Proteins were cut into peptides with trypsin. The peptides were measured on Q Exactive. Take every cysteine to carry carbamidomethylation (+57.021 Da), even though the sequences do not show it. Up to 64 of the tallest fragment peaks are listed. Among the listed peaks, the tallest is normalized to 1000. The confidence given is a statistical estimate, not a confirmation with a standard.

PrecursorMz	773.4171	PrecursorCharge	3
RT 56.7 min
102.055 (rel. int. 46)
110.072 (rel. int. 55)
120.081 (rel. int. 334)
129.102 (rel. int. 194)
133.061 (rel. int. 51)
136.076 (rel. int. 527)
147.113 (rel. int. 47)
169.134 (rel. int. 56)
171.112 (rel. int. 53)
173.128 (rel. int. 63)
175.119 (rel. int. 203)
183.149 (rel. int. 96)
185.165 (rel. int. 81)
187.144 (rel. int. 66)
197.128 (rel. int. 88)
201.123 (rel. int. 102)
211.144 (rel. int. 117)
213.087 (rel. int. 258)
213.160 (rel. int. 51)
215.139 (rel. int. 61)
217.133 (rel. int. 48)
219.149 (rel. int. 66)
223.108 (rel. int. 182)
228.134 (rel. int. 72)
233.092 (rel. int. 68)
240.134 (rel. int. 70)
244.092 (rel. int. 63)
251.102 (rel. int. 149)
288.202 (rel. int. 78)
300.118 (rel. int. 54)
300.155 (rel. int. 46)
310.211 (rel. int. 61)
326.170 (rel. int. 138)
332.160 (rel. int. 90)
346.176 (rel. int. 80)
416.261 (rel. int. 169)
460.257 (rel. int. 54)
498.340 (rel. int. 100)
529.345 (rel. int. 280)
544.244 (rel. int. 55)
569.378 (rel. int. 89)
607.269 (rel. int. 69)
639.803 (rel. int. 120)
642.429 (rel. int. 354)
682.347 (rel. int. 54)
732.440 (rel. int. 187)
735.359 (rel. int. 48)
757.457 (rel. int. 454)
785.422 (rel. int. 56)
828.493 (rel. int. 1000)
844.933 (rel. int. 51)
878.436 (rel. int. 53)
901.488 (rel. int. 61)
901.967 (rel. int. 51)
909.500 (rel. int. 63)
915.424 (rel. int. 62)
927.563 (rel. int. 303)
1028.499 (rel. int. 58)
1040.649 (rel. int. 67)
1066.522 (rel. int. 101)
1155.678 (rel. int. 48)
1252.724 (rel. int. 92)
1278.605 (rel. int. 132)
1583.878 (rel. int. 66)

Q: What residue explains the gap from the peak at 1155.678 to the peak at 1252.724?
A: The residue matching the gap of 97.046 is proline (P), residue mass 97.053.

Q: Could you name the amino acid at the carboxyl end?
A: It is arginine (R).

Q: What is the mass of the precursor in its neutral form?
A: It is 2317.229 Da, since (m/z − 1.00728) × 3 gives that value.

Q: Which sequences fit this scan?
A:
* YSLNEKPFSPDLVADLIQLR (0.99)

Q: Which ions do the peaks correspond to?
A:
mz,ion
102.06,imm E
120.08,imm F
136.08,imm Y
171.11,int VA
173.13,int SL-CO
175.12,y1
185.17,int LV-CO
201.12,int SL
213.09,int PD
213.16,int LV
223.11,a2
228.13,int LN
233.09,b2-H2O
244.09,int NE
251.10,b2
288.20,y2
300.12,int SPD
300.16,int ADL
326.17,int PDL
332.16,int PFS
346.18,b3-H2O
416.26,y3
460.26,int KPFS
529.35,y4
544.24,int PFSPD
607.27,b5
639.80,b11^2
642.43,y5
757.46,y6
828.49,y7
927.56,y8
1040.65,y9
1066.52,b9
1155.68,y10
1252.72,y11
1278.61,b11
1583.88,y14

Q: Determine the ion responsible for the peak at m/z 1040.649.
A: m/z 1040.649 represents y9, namely the last 9 residues (LVADLIQLR), charge 1+.

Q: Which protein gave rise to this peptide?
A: Uncharacterized protein LOC104234638 isoform X1 (LOC104234638, A0A1U7XHW9, Nicotiana sylvestris), residues 193 to 212; it is shared, with other genes numbering 1.

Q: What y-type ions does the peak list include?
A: y1, y2, y3, y4, y5, y6, y7, y8, y9, y10, y11 and y14.